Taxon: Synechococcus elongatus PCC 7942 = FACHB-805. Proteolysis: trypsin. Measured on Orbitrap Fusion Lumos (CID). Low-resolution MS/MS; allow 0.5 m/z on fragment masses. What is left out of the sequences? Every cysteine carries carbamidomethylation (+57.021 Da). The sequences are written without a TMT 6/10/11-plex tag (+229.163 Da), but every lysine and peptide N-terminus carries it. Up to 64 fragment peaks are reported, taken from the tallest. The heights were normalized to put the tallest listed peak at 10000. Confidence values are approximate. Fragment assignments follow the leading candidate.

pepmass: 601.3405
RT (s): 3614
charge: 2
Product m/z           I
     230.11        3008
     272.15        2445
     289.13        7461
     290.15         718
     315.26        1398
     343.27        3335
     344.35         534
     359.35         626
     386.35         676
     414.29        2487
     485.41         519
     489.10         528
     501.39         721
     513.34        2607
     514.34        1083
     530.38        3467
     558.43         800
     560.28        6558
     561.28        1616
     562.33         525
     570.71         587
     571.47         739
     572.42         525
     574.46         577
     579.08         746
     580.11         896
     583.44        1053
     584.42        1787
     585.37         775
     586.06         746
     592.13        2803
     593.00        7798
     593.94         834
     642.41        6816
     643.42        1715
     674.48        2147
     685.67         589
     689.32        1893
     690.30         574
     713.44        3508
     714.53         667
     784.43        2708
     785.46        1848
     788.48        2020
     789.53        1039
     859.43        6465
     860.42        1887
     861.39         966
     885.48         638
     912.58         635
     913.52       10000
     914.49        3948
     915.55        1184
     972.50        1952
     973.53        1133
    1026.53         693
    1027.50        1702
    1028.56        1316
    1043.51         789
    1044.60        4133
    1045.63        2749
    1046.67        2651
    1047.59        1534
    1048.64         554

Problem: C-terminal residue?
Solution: Arginine, i.e. R.

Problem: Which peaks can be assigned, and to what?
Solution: 289.13 y2, 489.10 y4, 560.28 y5, 689.32 y6, 788.48 y7, 859.43 y8, 343.27 b1, 414.29 b2, 513.34 b3, 642.41 b4, 713.44 b5, 784.43 b6, 913.52 b7, 1027.50 b8, 272.15 y2-NH3, 315.26 a1, 386.35 a2, 485.41 a3, 885.48 a7, 514.34 b3 isotope, 561.28 y5 isotope, 643.42 b4 isotope, 690.30 y6 isotope, 714.53 b5 isotope, 789.53 y7 isotope, 860.42 y8 isotope, 914.49 b7 isotope, 1028.56 b8 isotope

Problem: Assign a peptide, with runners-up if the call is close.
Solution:
1. LAVEAAENR 0.99

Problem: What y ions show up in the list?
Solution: y2, y4, y5, y6, y7 and y8.